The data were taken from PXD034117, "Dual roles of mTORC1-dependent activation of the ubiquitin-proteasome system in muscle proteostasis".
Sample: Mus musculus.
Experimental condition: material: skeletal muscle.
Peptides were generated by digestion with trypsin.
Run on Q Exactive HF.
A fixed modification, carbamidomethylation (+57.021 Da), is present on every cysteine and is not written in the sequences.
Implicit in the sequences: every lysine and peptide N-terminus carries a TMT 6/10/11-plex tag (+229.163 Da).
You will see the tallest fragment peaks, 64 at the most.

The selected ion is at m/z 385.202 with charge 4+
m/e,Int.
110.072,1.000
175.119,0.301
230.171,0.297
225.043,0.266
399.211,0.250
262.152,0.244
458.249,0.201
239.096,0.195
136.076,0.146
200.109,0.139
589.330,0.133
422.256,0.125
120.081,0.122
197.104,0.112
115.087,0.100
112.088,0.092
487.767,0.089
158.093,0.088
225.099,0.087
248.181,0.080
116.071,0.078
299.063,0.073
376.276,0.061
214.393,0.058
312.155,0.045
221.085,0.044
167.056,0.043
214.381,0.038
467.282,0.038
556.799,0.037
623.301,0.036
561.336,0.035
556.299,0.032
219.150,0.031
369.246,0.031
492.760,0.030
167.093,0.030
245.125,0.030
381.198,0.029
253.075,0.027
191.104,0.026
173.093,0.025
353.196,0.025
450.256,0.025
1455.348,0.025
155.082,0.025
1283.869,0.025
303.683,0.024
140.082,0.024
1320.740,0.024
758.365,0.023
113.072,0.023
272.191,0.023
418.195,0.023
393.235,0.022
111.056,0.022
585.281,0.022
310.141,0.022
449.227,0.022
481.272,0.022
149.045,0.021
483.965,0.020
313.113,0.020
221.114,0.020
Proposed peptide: YGRPPDSHHSR, confident, 99%
Calculated monoisotopic mass: 1536.7749 Da
Explained intensity: 65%
Backbone bonds with an ion: 8 of 10
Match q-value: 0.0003
Protein's organism: Mus musculus
Order not fixed by the main ion series: P5-D6, S7-H8
Matched peaks: 110.072 -> imm H | 112.088 -> imm R-NH3 | 136.076 -> imm Y | 158.093 -> y1-NH3 | 175.119 -> y1 | 191.104 -> y3-H2O^2 | 197.104 -> internal SH-CO | 200.109 -> y3^2 | 225.099 -> internal SH | 230.171 -> intact tag | 245.125 -> y2-NH3 | 262.152 -> y2 | 303.683 -> b3^2 | 310.141 -> internal PPD | 312.155 -> y5^2 | 381.198 -> y3-H2O | 393.235 -> b1 | 399.211 -> y3 | 418.195 -> y7^2 | 422.256 -> a2 | 450.256 -> b2 | 458.249 -> b6^2 | 492.760 -> b7-H2O^2 | 589.330 -> b3-NH3 | 623.301 -> y5